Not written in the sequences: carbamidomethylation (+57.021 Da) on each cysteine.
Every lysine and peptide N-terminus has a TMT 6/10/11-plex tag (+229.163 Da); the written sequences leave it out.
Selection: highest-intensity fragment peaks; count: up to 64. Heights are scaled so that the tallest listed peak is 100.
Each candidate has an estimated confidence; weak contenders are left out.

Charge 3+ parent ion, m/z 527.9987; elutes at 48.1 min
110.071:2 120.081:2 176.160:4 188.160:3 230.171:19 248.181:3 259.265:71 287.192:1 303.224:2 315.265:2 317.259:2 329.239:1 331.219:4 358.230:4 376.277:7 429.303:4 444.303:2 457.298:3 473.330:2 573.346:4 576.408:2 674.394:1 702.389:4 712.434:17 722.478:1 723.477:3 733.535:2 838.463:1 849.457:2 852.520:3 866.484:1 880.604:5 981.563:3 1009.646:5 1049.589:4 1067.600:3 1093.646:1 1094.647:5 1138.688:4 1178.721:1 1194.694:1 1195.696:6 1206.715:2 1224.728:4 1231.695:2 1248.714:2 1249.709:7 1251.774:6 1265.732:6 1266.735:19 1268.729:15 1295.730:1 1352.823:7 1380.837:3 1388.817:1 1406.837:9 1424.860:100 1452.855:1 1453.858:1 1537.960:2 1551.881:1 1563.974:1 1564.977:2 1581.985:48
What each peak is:
120.081 immonium F
230.171 intact tag
303.224 a1
331.219 b1
376.277 y1
444.303 b2
573.346 b3
674.394 a4
702.389 b4
733.535 y2
849.457 b5
880.604 y3
1009.646 y4
1138.688 y5
1178.721 a6
1206.715 b6
1251.774 y6
1581.985 precursor
ID: TLEEFKK
Posterior probability: 90%
Mods: only the fixed ones
Formula: C65[13C]12H127N12[15N]3O19
Calculated mass: 1580.9746 Da
Precursor mass error: -0.2 ppm
Explained intensity: 26%
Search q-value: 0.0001
Taxon: Bacillus subtilis
Order taken from the database: none

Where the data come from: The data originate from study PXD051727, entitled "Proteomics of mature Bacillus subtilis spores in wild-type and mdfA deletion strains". organism=Bacillus subtilis PY79. The sample was digested using trypsin. Acquired on Orbitrap Fusion.